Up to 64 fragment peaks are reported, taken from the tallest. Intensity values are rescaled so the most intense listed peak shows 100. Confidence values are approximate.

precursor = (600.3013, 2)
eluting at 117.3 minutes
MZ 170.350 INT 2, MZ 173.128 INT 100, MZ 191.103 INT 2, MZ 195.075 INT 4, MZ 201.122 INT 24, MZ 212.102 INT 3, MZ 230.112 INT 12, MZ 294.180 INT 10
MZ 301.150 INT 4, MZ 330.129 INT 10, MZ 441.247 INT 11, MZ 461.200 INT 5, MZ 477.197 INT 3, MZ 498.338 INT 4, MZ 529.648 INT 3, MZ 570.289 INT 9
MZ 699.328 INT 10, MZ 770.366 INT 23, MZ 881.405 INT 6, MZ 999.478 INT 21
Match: TVTQAEEFFK
ID confidence: very strong, 99%
Competing matches: -
Elemental formula: C55H82N12O18; Precursor mass error: +0.9 ppm; Share of listed intensity explained: 92%; Bonds covered: 6 of 9; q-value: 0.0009; Residues whose order the peaks leave open: T1-V2, T3-Q4, F9-K10
Fragment assignments:
MZ 170.350 INT 2 (n/a), MZ 173.128 INT 100 (a2), MZ 191.103 INT 2 (n/a), MZ 195.075 INT 4 (n/a), MZ 201.122 INT 24 (b2), MZ 212.102 INT 3 (int. TQ-H2O), MZ 230.112 INT 12 (int. TQ), MZ 294.180 INT 10 (y2)
MZ 301.150 INT 4 (int. TQA), MZ 330.129 INT 10 (int. AEE), MZ 441.247 INT 11 (y3), MZ 461.200 INT 5 (n/a), MZ 477.197 INT 3 (int. AEEF), MZ 498.338 INT 4 (n/a), MZ 529.648 INT 3 (n/a), MZ 570.289 INT 9 (y4)
MZ 699.328 INT 10 (y5), MZ 770.366 INT 23 (y6), MZ 881.405 INT 6 (y7-NH3), MZ 999.478 INT 21 (y8)

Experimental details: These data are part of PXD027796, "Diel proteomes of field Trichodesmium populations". Field populations of the nitrogen-fixing cyanobacterium Trichodesmium were sampled over a diel cycle in the subtropical Atlantic to follow day-night oscillations of the proteome. Colonies were collected in biological triplicate at several time points, and the study asks how photosynthesis and nitrogen fixation can occur together during the day. Sample details: organism: Trichodesmium; material: colonies of mixed morphology; setting: open ocean surface, subtropical Atlantic; extract: SDS protein extract, tryptic digest. Digestion was done with trypsin. MS/MS acquired on Q Exactive HF.